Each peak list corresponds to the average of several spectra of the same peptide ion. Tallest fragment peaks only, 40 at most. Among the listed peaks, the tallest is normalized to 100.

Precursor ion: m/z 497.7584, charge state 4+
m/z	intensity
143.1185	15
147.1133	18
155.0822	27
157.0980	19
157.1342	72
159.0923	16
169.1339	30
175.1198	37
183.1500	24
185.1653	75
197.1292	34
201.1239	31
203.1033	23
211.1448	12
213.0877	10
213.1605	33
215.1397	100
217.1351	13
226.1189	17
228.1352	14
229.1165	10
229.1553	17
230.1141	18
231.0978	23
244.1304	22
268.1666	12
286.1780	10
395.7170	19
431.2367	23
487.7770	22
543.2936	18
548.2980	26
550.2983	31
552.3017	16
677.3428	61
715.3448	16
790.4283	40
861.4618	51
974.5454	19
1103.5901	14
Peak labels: y1 +K at 147.1133 | y4 +NMR at 548.2980 | y5 +E at 677.3428 | y6 +I at 790.4283 | y6++ at 395.7170 | y7 +A at 861.4618 | y7++ at 431.2367 | y8 +L at 974.5454 | y8++ at 487.7770 | y9 +E at 1103.5901 | y9++ at 552.3017 | b3 +ALT at 286.1780 | y9-H2O++ at 543.2936 | b3-H2O at 268.1666 | a2 at 157.1342
ID: ALTEANGDIELAIENMRK
Confidence in the match: 90%
Elemental formula: C83H142N24O30S; Bonds covered: 8 of 17; Species: Escherichia coli; Residues whose order the peaks leave open: A1-T3, E4-I9, N15-R17

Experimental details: The sample derives from Escherichia coli. For these spectra the fragmentation method was HCD.